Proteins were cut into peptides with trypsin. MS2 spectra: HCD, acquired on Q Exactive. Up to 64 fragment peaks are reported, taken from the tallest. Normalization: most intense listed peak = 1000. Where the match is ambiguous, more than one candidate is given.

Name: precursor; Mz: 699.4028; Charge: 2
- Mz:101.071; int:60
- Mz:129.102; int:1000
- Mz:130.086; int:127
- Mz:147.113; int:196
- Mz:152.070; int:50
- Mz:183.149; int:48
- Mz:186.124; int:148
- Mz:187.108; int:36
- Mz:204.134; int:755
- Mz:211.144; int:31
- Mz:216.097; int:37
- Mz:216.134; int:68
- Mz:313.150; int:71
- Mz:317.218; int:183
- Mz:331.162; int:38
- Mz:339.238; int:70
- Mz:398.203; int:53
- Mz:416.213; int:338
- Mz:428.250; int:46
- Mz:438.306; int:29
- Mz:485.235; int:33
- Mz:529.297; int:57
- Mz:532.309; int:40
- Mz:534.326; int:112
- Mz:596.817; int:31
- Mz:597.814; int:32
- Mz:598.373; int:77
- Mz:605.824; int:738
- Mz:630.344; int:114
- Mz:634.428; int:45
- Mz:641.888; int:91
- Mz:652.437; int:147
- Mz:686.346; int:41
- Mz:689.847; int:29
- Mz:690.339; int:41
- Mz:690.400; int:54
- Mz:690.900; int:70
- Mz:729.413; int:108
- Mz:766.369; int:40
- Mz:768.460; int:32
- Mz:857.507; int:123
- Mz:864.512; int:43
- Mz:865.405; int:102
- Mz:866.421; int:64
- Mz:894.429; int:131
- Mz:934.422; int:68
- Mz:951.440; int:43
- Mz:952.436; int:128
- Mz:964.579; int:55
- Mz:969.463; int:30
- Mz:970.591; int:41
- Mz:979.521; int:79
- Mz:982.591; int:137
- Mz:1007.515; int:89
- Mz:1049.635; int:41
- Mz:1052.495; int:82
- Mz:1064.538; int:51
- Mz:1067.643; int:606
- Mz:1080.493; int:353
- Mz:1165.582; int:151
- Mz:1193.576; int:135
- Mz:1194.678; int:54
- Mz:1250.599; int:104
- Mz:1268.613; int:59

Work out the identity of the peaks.
147.113 is y1; 204.134 is y2; 416.213 is y4; 529.297 is y5; 630.344 is y6; 729.413 is y7; 857.507 is y8; 970.591 is y9; 1067.643 is y10; 534.326 is y10 2+; 598.373 is y11 2+; 641.888 is y12 2+; 331.162 is b3; 768.460 is b7; 982.591 is b9; 1194.678 is b11; 129.102 is y1-H2O; 130.086 is y1-NH3; 186.124 is y2-H2O; 187.108 is y2-NH3; 398.203 is y4-H2O; 1049.635 is y10-H2O; 313.150 is b3-H2O; 964.579 is b9-H2O; 690.400 is parent-H2O 2+; 183.149 is int. PI-CO; 211.144 is int. PI; 216.134 is int. SK; 339.238 is int. KPI; 438.306 is int. PIKV; 652.437 is int. PIKVTL; 690.900 is parent-H2O 2+ isotope

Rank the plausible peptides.
DSKPIKVTLPDGK
Estimated confidence: almost certain